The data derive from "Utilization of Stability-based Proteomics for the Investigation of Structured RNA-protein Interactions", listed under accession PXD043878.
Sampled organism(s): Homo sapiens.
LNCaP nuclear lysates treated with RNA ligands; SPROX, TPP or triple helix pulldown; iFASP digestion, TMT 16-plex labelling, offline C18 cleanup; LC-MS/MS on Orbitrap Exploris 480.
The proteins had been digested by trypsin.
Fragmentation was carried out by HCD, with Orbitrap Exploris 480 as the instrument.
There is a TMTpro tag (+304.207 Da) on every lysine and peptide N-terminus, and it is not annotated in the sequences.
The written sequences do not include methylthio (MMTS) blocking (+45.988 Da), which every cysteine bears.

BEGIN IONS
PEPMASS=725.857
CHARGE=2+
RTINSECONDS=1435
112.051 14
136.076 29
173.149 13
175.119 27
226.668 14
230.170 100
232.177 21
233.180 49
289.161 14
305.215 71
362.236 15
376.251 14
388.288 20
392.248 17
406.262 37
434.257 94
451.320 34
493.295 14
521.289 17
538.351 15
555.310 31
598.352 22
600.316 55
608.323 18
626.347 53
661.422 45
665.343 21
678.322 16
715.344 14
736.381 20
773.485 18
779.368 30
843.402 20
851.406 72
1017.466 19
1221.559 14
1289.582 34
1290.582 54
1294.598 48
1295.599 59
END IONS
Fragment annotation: 305.215: intact tag, 406.262: a1, 434.257: b1, 451.320: y1, 493.295: a2, 521.289: b2, 600.316: y2, 608.323: b3, 665.343: b4, 715.344: y3, 736.381: b5, 843.402: y5, 851.406: b6, 1017.466: y7
Candidates: {"ESSGADCK": "99%"}
Monoisotopic mass: 1449.7089 Da
Bonds covered: 7 of 7
From protein: Density-regulated protein (DENR, O43583)
Protein positions: 7-14
Observed mass: 1449.699 Da